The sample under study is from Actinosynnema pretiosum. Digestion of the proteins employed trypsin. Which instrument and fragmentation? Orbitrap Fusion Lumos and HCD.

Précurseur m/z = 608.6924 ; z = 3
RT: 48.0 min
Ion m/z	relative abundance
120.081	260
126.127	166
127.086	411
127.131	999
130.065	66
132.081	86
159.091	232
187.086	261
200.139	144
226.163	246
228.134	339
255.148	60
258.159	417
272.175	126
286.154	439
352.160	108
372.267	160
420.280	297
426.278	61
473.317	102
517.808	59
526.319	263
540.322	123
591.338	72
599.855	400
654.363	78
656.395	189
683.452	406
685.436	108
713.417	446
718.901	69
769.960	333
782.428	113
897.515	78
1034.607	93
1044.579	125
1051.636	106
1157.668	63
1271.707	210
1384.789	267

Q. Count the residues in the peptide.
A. A total of 15 residues.

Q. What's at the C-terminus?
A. P, proline.

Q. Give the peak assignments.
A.
372.27	y3 +KKP
473.32	y4 +T
683.45	y6 +PL
420.28	y7^2 +R
1051.64	y9 +PD
526.32	y9^2
599.86	y10^2 +F
656.40	y11^2 +I
713.42	y12^2 +N
769.96	y13^2 +I
286.15	b2 +VW
1034.61	y9-NH3
517.81	y9-NH3^2
591.34	y10-NH3^2
258.16	a2
200.14	internal-IN-CO
228.13	internal-IN
120.08	imm. F
159.09	imm. W

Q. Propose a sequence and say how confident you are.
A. VWINIFPDRPLTKKP
Estimated probability: 90%
Alternative assignments: none found

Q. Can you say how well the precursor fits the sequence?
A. By calculation the m/z is 608.6892, which means an error of +5.3 ppm.

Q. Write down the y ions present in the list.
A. y3, y4, y6, y7, y9, y10, y11, y12 and y13.

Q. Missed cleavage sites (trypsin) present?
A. 1 missed, following K13.

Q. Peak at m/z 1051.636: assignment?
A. The ion at m/z 1051.636 is y9, corresponding to the last 9 residues (PDRPLTKKP), charge 1+.